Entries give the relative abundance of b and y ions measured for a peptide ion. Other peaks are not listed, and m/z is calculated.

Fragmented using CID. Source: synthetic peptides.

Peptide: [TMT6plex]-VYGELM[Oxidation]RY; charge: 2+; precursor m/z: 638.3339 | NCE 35
329.239 / 44 [b1]
338.182 / 3 [y2]
364.176 / 2 [y5^2]
474.218 / 2 [y7^2]
485.218 / 3 [y3]
492.302 / 17 [b2]
547.797 / 80 [b7^2]
549.323 / 14 [b3]
598.302 / 59 [y4]
678.366 / 100 [b4]
727.344 / 2 [y5]
784.366 / 18 [y6]
791.450 / 38 [b5]
938.485 / 23 [b6]
947.429 / 52 [y7]

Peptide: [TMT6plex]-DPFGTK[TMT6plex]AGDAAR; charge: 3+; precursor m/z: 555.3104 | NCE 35
175.119 / 9 [y1]
317.193 / 50 [y3]
345.197 / 68 [b1]
432.220 / 1 [y4]
442.250 / 2 [b2]
459.272 / 2 [y7^2]
489.242 / 2 [y5]
509.796 / 2 [y8^2]
538.307 / 3 [y9^2]
560.279 / 3 [y6]
588.345 / 7 [b7^2]
589.318 / 4 [b3]
611.841 / 4 [y10^2]
616.856 / 3 [b8^2]
646.340 / 2 [b4]
660.367 / 99 [y11^2]
674.369 / 100 [b9^2]
709.888 / 23 [b10^2]
745.406 / 32 [b11^2]
747.387 / 2 [b5]
1075.606 / 1 [y9]

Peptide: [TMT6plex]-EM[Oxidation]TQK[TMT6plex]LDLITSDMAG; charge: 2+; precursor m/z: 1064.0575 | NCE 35
359.213 / 3 [b1]
506.248 / 3 [b2]
581.224 / 1 [y6]
607.296 / 1 [b3]
660.865 / 37 [b7^2]
717.407 / 14 [b8^2]
735.354 / 1 [b4]
773.949 / 29 [b9^2]
807.392 / 3 [y8]
824.473 / 10 [b10^2]
867.989 / 3 [b11^2]
884.955 / 4 [y14^2]
925.503 / 100 [b12^2]
991.023 / 43 [b13^2]
1026.542 / 59 [b14^2]
1092.612 / 1 [b5]
1205.696 / 3 [b6]
1320.723 / 9 [b7]
1392.761 / 1 [y11]
1433.807 / 3 [b8]
1546.891 / 4 [b9]

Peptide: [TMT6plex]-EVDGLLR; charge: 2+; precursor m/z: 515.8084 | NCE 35
175.119 / 12 [y1]
288.203 / 1 [y2]
359.213 / 9 [b1]
458.309 / 100 [y4]
573.336 / 91 [y5]
630.330 / 9 [b4]
672.404 / 9 [y6]
743.414 / 33 [b5]
856.498 / 22 [b6]

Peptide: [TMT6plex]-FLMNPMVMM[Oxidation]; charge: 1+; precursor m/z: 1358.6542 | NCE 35
490.323 / 7 [b2]
621.363 / 14 [b3]
624.255 / 5 [y5]
735.406 / 53 [b4]
738.298 / 2 [y6]
832.459 / 4 [b5]
869.339 / 1 [y7]
963.499 / 36 [b6]
982.423 / 2 [y8]
1062.568 / 100 [b7]
1193.608 / 87 [b8]

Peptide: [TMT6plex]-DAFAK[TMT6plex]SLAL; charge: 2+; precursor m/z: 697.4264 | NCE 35
345.197 / 20 [b1]
416.279 / 10 [y6^2]
496.302 / 27 [b5^2]
525.331 / 6 [y8^2]
539.818 / 55 [b6^2]
563.303 / 12 [b3]
596.361 / 98 [b7^2]
631.879 / 100 [b8^2]
634.340 / 8 [b4]
760.513 / 8 [y5]
831.550 / 12 [y6]
978.619 / 11 [y7]
991.598 / 1 [b5]
1049.656 / 18 [y8]

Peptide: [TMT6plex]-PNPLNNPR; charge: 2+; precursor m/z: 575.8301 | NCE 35
175.119 / 15 [y1]
250.632 / 1 [y4^2]
272.172 / 24 [y2]
327.223 / 1 [b1]
355.701 / 1 [y6^2]
386.215 / 20 [y3]
412.722 / 4 [y7^2]
441.266 / 100 [b2]
500.258 / 11 [y4]
538.319 / 18 [b3]
613.342 / 2 [y5]
651.403 / 24 [b4]
710.394 / 94 [y6]
765.446 / 30 [b5]
824.437 / 10 [y7]
879.489 / 69 [b6]
976.541 / 20 [b7]

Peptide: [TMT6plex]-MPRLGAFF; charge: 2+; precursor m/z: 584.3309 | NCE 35
166.086 / 2 [y1]
313.155 / 21 [y2]
355.703 / 12 [y6^2]
361.211 / 42 [b1]
364.228 / 3 [b4^2]
384.192 / 17 [y3]
392.739 / 4 [b5^2]
428.257 / 19 [b6^2]
441.213 / 2 [y4]
458.263 / 4 [b2]
501.791 / 55 [b7^2]
554.297 / 5 [y5]
614.365 / 5 [b3]
710.398 / 10 [y6]
784.470 / 2 [b5]
807.451 / 100 [y7]
855.507 / 8 [b6]
1002.576 / 4 [b7]

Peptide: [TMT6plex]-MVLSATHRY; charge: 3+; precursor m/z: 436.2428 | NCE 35
182.081 / 27 [y1]
238.124 / 24 [y3^2]
288.648 / 48 [y4^2]
324.167 / 35 [y5^2]
338.182 / 28 [y2]
361.211 / 14 [b1]
367.683 / 63 [y6^2]
424.225 / 94 [y7^2]
460.279 / 90 [b2]
473.759 / 3 [y8^2]
475.241 / 75 [y3]
485.273 / 18 [b7^2]
563.324 / 41 [b8^2]
573.363 / 71 [b3]
576.289 / 100 [y4]
647.326 / 32 [y5]
660.395 / 37 [b4]
731.432 / 30 [b5]
734.358 / 34 [y6]
832.480 / 8 [b6]

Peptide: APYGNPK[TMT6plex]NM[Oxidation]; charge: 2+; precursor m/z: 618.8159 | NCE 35
280.096 / 9 [y2]
332.160 / 3 [b3]
367.707 / 8 [y4^2]
389.182 / 6 [b4]
424.729 / 5 [y5^2]
453.239 / 4 [y6^2]
479.271 / 11 [b7^2]
503.225 / 28 [b5]
534.771 / 20 [y7^2]
536.293 / 100 [b8^2]
583.297 / 24 [y8^2]
600.278 / 32 [b6]
637.354 / 3 [y3]
734.407 / 58 [y4]
848.450 / 8 [y5]
905.471 / 19 [y6]
957.536 / 22 [b7]
1068.535 / 7 [y7]
1071.578 / 7 [b8]

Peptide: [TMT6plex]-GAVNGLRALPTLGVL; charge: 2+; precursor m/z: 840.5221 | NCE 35
287.192 / 1 [b1]
358.229 / 3 [b2]
449.277 / 1 [b7^2]
457.297 / 3 [b3]
484.796 / 2 [b8^2]
541.338 / 4 [b9^2]
555.356 / 3 [y11^2]
571.340 / 3 [b4]
589.864 / 2 [b10^2]
599.376 / 5 [y6]
612.377 / 4 [y12^2]
628.362 / 3 [b5]
640.388 / 5 [b11^2]
661.911 / 3 [y13^2]
696.930 / 14 [b12^2]
712.460 / 6 [y7]
725.441 / 58 [b13^2]
741.446 / 6 [b6]
774.975 / 100 [b14^2]
783.497 / 27 [y8]
897.547 / 3 [b7]
939.599 / 2 [y9]
968.584 / 2 [b8]
1052.683 / 2 [y10]
1081.668 / 12 [b9]
1109.704 / 3 [y11]
1178.721 / 1 [b10]
1223.747 / 4 [y12]
1279.768 / 2 [b11]
1322.815 / 2 [y13]
1392.852 / 1 [b12]
1393.853 / 2 [y14]
1449.874 / 2 [b13]